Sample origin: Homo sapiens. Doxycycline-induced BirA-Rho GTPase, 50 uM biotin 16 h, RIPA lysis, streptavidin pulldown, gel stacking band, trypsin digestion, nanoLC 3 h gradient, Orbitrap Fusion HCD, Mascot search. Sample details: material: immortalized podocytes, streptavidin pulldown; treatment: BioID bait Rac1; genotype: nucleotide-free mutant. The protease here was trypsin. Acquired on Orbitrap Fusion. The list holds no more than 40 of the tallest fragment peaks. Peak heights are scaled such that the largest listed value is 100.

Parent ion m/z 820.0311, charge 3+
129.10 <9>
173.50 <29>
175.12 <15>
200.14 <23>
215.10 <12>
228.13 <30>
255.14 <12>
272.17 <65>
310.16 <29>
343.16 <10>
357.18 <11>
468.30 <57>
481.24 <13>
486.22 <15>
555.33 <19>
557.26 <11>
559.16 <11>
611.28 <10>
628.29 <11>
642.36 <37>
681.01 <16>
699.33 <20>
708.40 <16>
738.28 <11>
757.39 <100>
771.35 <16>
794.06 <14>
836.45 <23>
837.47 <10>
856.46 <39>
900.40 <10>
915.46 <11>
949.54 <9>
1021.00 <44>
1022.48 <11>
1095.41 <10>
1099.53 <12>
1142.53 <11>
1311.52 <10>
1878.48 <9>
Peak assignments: 175.12 (y1 +R), 272.17 (y2 +P), 468.30 (y4 +PV), 555.33 (y5 +S), 642.36 (y6 +S), 757.39 (y7 +D), 856.46 (y8 +V), 1099.53 (y10 +DQ), 228.13 (b2 +NL), 357.18 (b3 +E), 486.22 (b4 +E), 557.26 (b5 +A), 628.29 (b6 +A), 699.33 (b7 +A), 255.14 (y2-NH3), 771.35 (y15-H2O++), 200.14 (a2), 215.10 (int(VD)), 343.16 (int(DQV))
Suggested sequence: NLEEAAAAEQGGGC(cm)DQVDSSPVPR (99%)
PTMs: carboxymethylation on C14
Elemental formula: C98H156N30O42S
Share of listed intensity explained: 62%
Backbone bonds with an ion: 14 of 23
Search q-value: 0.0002
Organism: Homo sapiens
Residues whose order the peaks leave open: N1-L2, A8-C14, D15-Q16, P21-V22